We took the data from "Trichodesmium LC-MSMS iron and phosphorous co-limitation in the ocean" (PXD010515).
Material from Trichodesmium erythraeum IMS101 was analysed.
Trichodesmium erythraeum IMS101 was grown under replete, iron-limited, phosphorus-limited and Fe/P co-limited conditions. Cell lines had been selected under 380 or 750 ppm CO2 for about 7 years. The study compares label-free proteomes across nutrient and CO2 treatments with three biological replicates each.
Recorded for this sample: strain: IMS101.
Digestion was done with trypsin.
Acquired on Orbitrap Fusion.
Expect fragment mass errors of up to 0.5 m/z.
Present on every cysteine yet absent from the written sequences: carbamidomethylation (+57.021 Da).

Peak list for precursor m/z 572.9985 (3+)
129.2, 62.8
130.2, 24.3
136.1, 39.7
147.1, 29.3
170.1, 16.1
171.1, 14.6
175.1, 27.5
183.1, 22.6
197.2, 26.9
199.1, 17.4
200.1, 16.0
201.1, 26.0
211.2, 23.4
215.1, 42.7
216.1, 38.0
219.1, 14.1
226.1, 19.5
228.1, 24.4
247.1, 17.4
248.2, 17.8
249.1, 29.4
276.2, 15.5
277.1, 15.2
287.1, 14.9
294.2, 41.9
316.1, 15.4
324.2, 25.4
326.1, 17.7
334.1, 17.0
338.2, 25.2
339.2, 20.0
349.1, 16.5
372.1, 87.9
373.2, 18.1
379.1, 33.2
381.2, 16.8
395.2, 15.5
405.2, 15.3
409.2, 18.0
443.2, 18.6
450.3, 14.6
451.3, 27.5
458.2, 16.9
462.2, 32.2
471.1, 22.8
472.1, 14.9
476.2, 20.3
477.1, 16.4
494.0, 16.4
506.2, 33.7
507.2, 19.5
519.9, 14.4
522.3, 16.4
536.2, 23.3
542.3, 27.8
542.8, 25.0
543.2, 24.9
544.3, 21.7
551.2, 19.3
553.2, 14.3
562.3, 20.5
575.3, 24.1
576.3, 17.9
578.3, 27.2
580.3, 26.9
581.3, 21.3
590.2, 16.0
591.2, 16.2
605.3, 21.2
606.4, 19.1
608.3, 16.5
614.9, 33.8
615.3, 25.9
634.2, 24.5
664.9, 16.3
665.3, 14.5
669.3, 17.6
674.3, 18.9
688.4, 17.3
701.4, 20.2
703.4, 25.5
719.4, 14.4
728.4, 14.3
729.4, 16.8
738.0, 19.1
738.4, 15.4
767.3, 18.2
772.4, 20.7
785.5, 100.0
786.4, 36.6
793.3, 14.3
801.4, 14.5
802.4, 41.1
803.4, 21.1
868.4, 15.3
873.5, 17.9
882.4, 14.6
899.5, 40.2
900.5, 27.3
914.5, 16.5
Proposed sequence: ELM[+15.9949]VSEVKPIIITTK
Estimated probability: 99%
Modified residues: oxidation on M3
Chemical formula: C77H137N17O24S
Calculated mass: 1715.9743 Da
Intensity explained: 23%
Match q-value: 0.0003
Protein match: Haloacid dehalogenase-like hydrolase (Tery_2614, Q111L5)
Residues: 139-153
Organism: Trichodesmium erythraeum
Order not shown by the fragments: E1-L2, M3-V4, S5-K8
Interpreted peaks: y1-H2O 129.2, y1 147.1, a2 215.1, y2 248.2, y3 349.1, b3-H2O 372.1, b3-H2O isotope 373.2, y4 462.2, y5 575.3, y11^2 614.9, y6 688.4, y13^2 738.0, y7 785.5, y7 isotope 786.4